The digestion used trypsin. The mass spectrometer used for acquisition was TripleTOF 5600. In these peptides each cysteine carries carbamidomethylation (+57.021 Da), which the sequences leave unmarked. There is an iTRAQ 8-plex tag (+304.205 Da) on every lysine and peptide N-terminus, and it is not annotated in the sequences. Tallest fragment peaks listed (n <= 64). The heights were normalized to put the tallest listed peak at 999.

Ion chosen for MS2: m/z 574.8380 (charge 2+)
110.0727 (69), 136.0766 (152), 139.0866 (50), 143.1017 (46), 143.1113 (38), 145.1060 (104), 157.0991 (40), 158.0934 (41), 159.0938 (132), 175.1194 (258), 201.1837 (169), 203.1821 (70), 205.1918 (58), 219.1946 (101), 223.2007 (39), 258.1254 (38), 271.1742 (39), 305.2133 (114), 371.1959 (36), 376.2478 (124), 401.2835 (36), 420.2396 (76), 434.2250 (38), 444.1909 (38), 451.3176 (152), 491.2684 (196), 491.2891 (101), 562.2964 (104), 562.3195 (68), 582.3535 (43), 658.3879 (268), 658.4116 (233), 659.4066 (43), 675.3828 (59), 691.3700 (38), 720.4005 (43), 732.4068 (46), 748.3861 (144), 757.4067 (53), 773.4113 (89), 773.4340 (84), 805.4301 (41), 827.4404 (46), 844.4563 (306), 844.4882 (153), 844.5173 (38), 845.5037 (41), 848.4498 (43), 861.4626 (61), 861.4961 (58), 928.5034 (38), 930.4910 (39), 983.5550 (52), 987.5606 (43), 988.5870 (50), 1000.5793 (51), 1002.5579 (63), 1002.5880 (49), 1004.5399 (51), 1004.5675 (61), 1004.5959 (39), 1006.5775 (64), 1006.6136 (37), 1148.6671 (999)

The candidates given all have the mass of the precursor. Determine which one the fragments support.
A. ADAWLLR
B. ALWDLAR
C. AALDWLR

A fits best.

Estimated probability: 99%
Fragment ions: 158.0934 = y1-NH3, 159.0938 = imm W, 175.1194 = y1, 271.1742 = y2-NH3, 305.2133 = cleaved tag, 376.2478 = b1, 401.2835 = y3, 491.2684 = b2, 562.3195 = b3, 658.4116 = y5, 748.3861 = b4, 773.4340 = y6, 861.4626 = b5, 1148.6671 = p